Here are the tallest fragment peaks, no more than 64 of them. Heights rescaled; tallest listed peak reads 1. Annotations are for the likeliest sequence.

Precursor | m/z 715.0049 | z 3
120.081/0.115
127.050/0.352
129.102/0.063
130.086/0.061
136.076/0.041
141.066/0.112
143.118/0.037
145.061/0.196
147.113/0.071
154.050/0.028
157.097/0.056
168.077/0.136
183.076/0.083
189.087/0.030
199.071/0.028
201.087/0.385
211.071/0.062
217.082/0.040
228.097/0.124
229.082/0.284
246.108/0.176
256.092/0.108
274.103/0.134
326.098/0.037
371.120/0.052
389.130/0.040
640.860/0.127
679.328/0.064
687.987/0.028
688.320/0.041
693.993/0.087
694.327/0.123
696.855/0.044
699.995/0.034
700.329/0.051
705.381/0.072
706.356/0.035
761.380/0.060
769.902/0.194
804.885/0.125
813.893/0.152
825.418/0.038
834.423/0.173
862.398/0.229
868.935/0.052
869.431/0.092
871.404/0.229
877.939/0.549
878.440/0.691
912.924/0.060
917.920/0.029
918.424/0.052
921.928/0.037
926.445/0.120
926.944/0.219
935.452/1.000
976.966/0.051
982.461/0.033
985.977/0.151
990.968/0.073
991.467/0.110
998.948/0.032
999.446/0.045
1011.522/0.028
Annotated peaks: 147.11 y1 +K, 1011.52 y8, 640.86 y10++ +IR, 705.38 y11++ +E, 769.90 y12++ +E, 834.42 y13++ +E, 877.94 y14++ +S, 935.45 y15++ +D, 985.98 y16++ +T, 274.10 b2 +[Carbamidomethyl]-DT, 389.13 b3 +D, 998.95 b16++, 129.10 y1-H2O, 130.09 y1-NH3, 825.42 y13-H2O++, 868.94 y14-H2O++, 869.43 y14-NH3++, 926.45 y15-H2O++, 926.94 y15-NH3++, 976.97 y16-H2O++, 256.09 b2-H2O, 371.12 b3-H2O, 145.06 a1, 246.11 a2, 183.08 int(EA-H2O), 189.09 int(TD-CO), 199.07 int(TD-H2O), 201.09 int(EA), 217.08 int(TD), 120.08 imm(F), 878.44 y14++ isotope, 999.45 b16++ isotope
Shortlist:
1. [Carbamidomethyl]-DTDSEEEIREAFRVFDK | 65%
2. D[Carbamidomethyl]TDSEEEIREAFRVFDK | 25%
The fragments leave the site open.
Protein match: Calmodulin isoform X1 (LOC113505800, A0A7E5WVW2) | Neutral mass: 2141.993 Da

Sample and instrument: The material is from Trichoplusia ni. Sample conditions: strain: High Five cells; material: purified recombinant human UBR4/KCMF1/CALM1 complex with copurified insect proteins; extract: HisTrap affinity and size-exclusion purification. The digest was prepared with trypsin. Setup: Orbitrap Exploris 480, HCD.